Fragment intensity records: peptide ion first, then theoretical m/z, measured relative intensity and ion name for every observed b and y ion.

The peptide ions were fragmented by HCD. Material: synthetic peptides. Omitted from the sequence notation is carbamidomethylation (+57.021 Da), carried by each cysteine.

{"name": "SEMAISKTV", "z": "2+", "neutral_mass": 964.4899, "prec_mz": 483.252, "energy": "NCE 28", "masses": [118.086, 217.082, 219.134, 274.176, 309.695, 347.229, 348.122, 375.215, 419.159, 434.261, 547.345, 618.382, 619.276, 747.371, 749.423, 848.418, 878.465], "heights": [5, 100, 11, 1, 1, 13, 30, 12, 21, 35, 38, 53, 2, 2, 53, 7, 1], "ann": ["y1", "b2", "y2", "y5^2+", "y6^2+", "y3", "b3", "y7^2+", "b4", "y4", "y5", "y6", "b6", "b7", "y7", "b8", "y8"]}

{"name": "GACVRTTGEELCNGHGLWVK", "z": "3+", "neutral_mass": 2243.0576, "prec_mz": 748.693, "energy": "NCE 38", "masses": [129.066, 147.113, 246.181, 289.096, 370.216, 432.261, 455.748, 544.266, 602.366, 739.425, 746.361, 796.446, 803.383, 821.857, 850.367, 906.909, 910.489, 932.425, 1061.468, 1070.520, 1174.552, 1505.647], "heights": [14, 84, 27, 24, 14, 19, 6, 19, 30, 7, 15, 11, 17, 8, 50, 7, 16, 67, 100, 20, 23, 15], "ann": ["b2", "y1", "y2", "b3", "y6^2+", "y3", "y8^2+", "b5", "y5", "y6", "b7", "y7", "b8", "b15^2+", "b16^2+", "b17^2+", "y8", "b9", "b10", "y9", "b11", "b14"]}

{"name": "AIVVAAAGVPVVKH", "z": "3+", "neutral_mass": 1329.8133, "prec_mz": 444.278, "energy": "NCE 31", "masses": [156.077, 185.128, 284.172, 284.197, 290.184, 339.719, 368.229, 383.240, 403.748, 439.266, 454.302, 474.785, 482.309, 524.319, 525.340, 573.853, 579.361, 596.377, 653.398, 678.430, 735.451, 806.488, 877.525, 948.562], "heights": [35, 62, 14, 17, 42, 1, 2, 15, 9, 11, 3, 25, 7, 13, 4, 8, 100, 1, 4, 5, 24, 21, 17, 23], "ann": ["y1", "b2", "y2", "b3", "y5^2+", "y6^2+", "y7^2+", "y3", "y8^2+", "y9^2+", "b5", "y10^2+", "y4", "y11^2+", "b6", "y12^2+", "y5", "b7", "b8", "y6", "y7", "y8", "y9", "y10"]}

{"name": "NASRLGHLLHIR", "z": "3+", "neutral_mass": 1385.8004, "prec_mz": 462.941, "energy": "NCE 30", "masses": [175.119, 186.087, 213.135, 269.677, 288.203, 326.219, 368.696, 394.748, 423.259, 425.262, 429.220, 479.801, 481.780, 538.346, 542.305, 550.310, 557.851, 599.326, 601.367, 636.886, 651.430, 736.385, 788.489, 849.469, 962.553], "heights": [23, 8, 12, 8, 11, 19, 70, 6, 11, 79, 8, 3, 7, 100, 3, 6, 2, 30, 84, 60, 52, 52, 2, 5, 5], "ann": ["y1", "b2", "y3^2+", "y4^2+", "y2", "y5^2+", "b7^2+", "y6^2+", "y7^2+", "y3", "b4", "y8^2+", "b9^2+", "y4", "b5", "b10^2+", "y9^2+", "b6", "y10^2+", "y11^2+", "y5", "b7", "y6", "b8", "b9"]}

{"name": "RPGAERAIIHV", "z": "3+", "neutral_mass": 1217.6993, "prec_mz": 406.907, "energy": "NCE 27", "masses": [118.086, 254.161, 255.145, 334.185, 354.729, 369.704, 382.220, 426.246, 482.788, 483.280, 511.262, 531.806, 551.317, 851.485, 965.553, 1062.605], "heights": [6, 2, 10, 3, 1, 3, 1, 23, 100, 47, 2, 6, 71, 1, 1, 1], "ann": ["y1", "b2", "y2", "b6^2+", "y6^2+", "b7^2+", "b4", "b8^2+", "b9^2+", "y9^2+", "b5", "y10^2+", "b10^2+", "b8", "y9", "y10"]}

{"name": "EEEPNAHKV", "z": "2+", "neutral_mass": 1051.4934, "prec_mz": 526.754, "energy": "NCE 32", "masses": [118.086, 246.181, 259.092, 333.190, 383.240, 454.277, 468.215, 568.320, 665.373, 794.416], "heights": [3, 18, 30, 44, 19, 17, 8, 11, 100, 21], "ann": ["y1", "y2", "b2", "y6^2+", "y3", "y4", "b8^2+", "y5", "y6", "y7"]}

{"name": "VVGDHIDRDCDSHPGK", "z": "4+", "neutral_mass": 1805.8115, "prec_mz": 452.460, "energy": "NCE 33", "masses": [147.113, 199.144, 204.134, 263.143, 301.187, 479.549, 517.892, 525.278, 536.899, 569.922, 593.749, 641.778, 650.291, 718.820, 804.845], "heights": [39, 9, 33, 6, 100, 30, 9, 5, 58, 52, 12, 13, 35, 7, 8], "ann": ["y1", "b2", "y2", "y5^2+", "y3", "y12^3+", "y13^3+", "y5", "y14^3+", "y15^3+", "y10^2+", "b11^2+", "y11^2+", "y12^2+", "y14^2+"]}

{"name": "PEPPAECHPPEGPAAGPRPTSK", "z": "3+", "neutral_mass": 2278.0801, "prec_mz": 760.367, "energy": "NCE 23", "masses": [227.103, 324.155, 459.692, 491.277, 508.219, 519.788, 621.266, 621.288, 681.362, 742.421, 749.892, 769.341, 797.851, 813.458, 829.907, 894.428, 918.377, 929.947, 978.473, 981.548, 1015.430, 1027.000, 1038.569, 1091.521, 1361.717], "heights": [43, 3, 1, 1, 2, 2, 3, 3, 33, 2, 1, 1, 1, 1, 3, 1, 7, 3, 16, 2, 1, 100, 3, 2, 2], "ann": ["b2", "b3", "b8^2+", "y10^2+", "b9^2+", "y11^2+", "b11^2+", "b6", "y14^2+", "y7", "y15^2+", "b15^2+", "b16^2+", "y8", "y16^2+", "y17^2+", "b8", "y18^2+", "y19^2+", "y10", "b9", "y20^2+", "y11", "y21^2+", "y14"]}

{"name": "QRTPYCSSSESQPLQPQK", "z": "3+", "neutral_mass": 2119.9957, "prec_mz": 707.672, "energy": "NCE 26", "masses": [147.113, 355.713, 372.224, 386.215, 447.200, 500.283, 534.232, 598.754, 642.270, 646.331, 706.299, 710.420, 806.361, 811.367, 838.478, 875.397, 893.393, 925.510, 980.425, 1054.553, 1067.458, 1141.585, 1196.500, 1228.617, 1283.532, 1411.591], "heights": [8, 23, 56, 4, 4, 5, 4, 11, 10, 10, 20, 100, 13, 5, 9, 12, 9, 25, 11, 7, 10, 6, 9, 5, 6, 18], "ann": ["y1", "y6^2+", "y3", "b3", "b7^2+", "y4", "b9^2+", "b10^2+", "b11^2+", "b5", "b12^2+", "y6", "b6", "b14^2+", "y7", "b15^2+", "b7", "y8", "b8", "y9", "b9", "y10", "b10", "y11", "b11", "b12"]}

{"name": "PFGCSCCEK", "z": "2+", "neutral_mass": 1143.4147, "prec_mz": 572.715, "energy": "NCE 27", "masses": [147.113, 245.128, 276.155, 302.150, 422.143, 436.186, 450.654, 462.181, 524.188, 549.213, 596.217, 683.249, 709.243, 843.279, 869.274, 900.301, 1047.369], "heights": [6, 25, 2, 6, 2, 5, 1, 4, 13, 1, 4, 13, 1, 10, 1, 100, 53], "ann": ["y1", "b2", "y2", "b3", "y6^2+", "y3", "y7^2+", "b4", "y8^2+", "b5", "y4", "y5", "b6", "y6", "b7", "y7", "y8"]}

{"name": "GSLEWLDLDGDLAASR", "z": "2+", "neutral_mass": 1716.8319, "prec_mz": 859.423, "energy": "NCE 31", "masses": [145.061, 175.119, 258.145, 262.151, 333.188, 387.187, 404.225, 517.309, 573.267, 632.336, 666.333, 686.351, 689.358, 801.378, 804.385, 914.462, 917.469, 1032.496, 1145.580, 1314.621, 1331.659, 1460.702], "heights": [1, 5, 7, 8, 11, 18, 10, 28, 15, 4, 1, 6, 46, 3, 47, 2, 42, 100, 64, 1, 31, 5], "ann": ["b2", "y1", "b3", "y2", "y3", "b4", "y4", "y5", "b5", "y6", "y12^2+", "b6", "y7", "b7", "y8", "b8", "y9", "y10", "y11", "b12", "y12", "y13"]}